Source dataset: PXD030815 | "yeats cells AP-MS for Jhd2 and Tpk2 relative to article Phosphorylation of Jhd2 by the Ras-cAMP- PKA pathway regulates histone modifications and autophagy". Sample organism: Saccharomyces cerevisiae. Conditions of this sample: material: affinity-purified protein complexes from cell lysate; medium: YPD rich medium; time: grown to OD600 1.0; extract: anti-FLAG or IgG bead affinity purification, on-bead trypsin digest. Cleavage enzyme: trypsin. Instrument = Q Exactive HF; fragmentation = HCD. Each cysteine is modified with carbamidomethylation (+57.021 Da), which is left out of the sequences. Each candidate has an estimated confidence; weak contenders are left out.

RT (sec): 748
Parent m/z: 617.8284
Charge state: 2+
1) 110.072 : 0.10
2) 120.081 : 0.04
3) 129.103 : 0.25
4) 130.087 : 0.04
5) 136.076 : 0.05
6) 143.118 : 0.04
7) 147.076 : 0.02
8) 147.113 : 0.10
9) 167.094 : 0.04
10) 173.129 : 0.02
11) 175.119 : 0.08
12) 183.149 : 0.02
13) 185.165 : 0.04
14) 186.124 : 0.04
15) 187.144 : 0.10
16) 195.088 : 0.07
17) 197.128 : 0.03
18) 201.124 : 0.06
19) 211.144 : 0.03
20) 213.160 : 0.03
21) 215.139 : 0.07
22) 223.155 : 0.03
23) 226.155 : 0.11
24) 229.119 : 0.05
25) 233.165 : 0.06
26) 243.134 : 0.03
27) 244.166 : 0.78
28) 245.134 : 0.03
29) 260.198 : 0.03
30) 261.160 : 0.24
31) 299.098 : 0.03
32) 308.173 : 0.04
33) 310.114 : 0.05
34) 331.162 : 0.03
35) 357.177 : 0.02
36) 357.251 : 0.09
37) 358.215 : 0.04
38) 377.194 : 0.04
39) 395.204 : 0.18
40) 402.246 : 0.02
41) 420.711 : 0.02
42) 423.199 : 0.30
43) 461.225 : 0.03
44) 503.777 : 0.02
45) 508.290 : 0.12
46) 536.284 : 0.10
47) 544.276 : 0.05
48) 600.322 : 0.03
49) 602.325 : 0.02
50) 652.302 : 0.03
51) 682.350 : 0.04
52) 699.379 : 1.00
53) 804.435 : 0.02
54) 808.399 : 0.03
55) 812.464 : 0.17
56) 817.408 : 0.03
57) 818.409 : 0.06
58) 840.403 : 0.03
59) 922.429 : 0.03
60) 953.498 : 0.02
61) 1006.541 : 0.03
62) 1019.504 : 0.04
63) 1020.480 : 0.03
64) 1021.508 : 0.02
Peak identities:
m/z 699.379: y6
m/z 423.199: b4
m/z 395.204: a4
m/z 812.464: y7
m/z 508.290: a5
m/z 536.284: b5
m/z 110.072: imm. H
m/z 175.119: y1
m/z 201.124: a2
m/z 310.114: internal DGH
m/z 229.119: b2
m/z 308.173: internal GHI
m/z 682.350: y6-NH3
m/z 1006.541: y9
m/z 402.246: y3
m/z 357.177: internal ENL
m/z 602.325: y5
m/z 503.777: y9 2+
Candidate: LDGHIPAENLR
Probability: 99%
Other candidates: nothing close
PTMs: none; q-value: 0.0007; Observed mass: 1233.642 Da; Peptide ends: one end was not made by the enzyme; Order taken from the database: L1-D2, G3-H4, A7-E8, N9-L10